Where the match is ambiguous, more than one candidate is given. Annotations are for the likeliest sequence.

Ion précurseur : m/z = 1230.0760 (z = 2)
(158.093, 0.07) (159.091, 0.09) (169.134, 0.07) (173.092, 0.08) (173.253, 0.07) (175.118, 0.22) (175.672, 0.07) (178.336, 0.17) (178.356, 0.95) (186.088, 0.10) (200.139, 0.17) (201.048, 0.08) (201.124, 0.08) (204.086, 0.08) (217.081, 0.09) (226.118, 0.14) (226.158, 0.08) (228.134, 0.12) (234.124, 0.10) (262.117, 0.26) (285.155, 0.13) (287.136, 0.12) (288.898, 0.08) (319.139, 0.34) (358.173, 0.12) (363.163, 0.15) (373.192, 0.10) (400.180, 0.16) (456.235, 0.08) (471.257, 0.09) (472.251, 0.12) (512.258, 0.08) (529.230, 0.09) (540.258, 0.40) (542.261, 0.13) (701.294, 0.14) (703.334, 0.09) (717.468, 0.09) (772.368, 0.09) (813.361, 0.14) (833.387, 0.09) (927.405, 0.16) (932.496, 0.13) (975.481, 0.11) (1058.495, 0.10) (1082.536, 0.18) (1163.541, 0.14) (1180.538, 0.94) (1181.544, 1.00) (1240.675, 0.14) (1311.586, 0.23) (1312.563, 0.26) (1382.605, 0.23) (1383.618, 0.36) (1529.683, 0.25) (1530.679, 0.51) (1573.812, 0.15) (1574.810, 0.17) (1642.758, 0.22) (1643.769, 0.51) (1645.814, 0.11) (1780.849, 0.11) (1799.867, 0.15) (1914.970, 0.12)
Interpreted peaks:
158.093: y1-NH3+
175.118: y1+
228.134: internal VGA
234.124: a2+
262.117: b2+
285.155: internal GVGA
319.139: b3+
529.230: b6-NH3+
540.258: y4+
701.294: b8-NH3+
813.361: y7+
927.405: y8+
1180.538: y11+
1181.544: y11+ isotope
1311.586: y12+
1382.605: y13+
1383.618: y13+ isotope
1529.683: y14+
1642.758: y15+
1780.849: y17-H2O+
Interpretation: NFGVGADGVIFAMPGVNGTDYAMR 90%
Mods: none; Molecular formula: C108H163N29O33S2; Monoisotopic mass: 2458.1410 Da; Share of listed intensity explained: 45%; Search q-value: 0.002; Measured neutral mass: 2458.137 Da; Residues the ladder does not order: N1-F2, V4-V9, P14-V16, G18-D20, Y21-M23

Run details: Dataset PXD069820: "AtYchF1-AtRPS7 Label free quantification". Species: Arabidopsis thaliana. Total protein from 11-day-old whole seedlings, chloroform-methanol precipitation, urea lysis, DTT/iodoacetamide, overnight tryptic digestion, C18 desalting; label-free LC-MS/MS on an Orbitrap Fusion Lumos. Sample details: material: whole seedlings; time: 11 days old. Digestion: trypsin. Tandem mass spectra were obtained on Orbitrap Fusion Lumos by means of HCD fragmentation.